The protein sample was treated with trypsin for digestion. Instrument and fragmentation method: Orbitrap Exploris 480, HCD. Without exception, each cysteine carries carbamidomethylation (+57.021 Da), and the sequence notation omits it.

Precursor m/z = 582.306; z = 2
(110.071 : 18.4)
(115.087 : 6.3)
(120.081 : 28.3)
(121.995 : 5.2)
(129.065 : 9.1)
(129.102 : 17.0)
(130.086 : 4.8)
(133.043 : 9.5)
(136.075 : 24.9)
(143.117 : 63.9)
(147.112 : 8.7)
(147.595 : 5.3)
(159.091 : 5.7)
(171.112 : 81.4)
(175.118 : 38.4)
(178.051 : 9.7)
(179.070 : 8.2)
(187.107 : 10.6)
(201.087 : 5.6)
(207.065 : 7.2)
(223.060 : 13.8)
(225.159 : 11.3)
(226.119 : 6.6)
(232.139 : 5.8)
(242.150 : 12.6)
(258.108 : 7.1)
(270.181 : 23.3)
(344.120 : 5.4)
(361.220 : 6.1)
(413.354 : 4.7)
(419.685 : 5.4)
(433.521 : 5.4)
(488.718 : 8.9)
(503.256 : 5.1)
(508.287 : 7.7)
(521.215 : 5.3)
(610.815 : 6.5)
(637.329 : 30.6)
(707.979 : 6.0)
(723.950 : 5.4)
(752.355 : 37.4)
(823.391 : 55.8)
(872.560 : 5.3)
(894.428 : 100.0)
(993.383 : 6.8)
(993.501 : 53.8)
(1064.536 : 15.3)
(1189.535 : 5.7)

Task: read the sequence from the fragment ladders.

Precursor m/z = 582.306, charge = 2+, neutral mass = 1162.597 Da.

y ions in order from the C-terminus, measured from water plus a proton (19.018):
y1 175.118: +156.100 = R
y3 361.220: +186.102 = a gap (could be S + V, in either order)
y4 508.287: +147.067 = F
y5 637.329: +129.042 = E
y6 752.355: +115.026 = D
y7 823.391: +71.036 = A
y8 894.428: +71.037 = A
y9 993.501: +99.073 = V
y10 1064.536: +71.035 = A
Delta mass, final y ion to intact peptide (MH+): 99.07 = V

b ions read from the N-terminal end; the starting point is a proton (1.007):
b2 171.112: +170.105 = a gap (could be A + V, or G + L/I, in either order)
b3 270.181: +99.069 = V

Combined: VAVAADEF<gap 186.102>R. These steps give only the mass of each gap.

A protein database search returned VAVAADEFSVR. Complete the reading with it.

SV weighs 186.100, for the gap of 186.102.
Peptide mass: 1162.598 Da (calculated).

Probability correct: 99%
Peak labels:
mz,ion
894.428,y8
171.112,b2
143.117,a2
823.391,y7
993.501,y9
175.118,y1
752.355,y6
637.329,y5
120.081,Imm-F
270.181,b3
1064.536,y10
242.150,int AVA
187.107,int SV
508.287,y4
258.108,int AAD
361.220,y3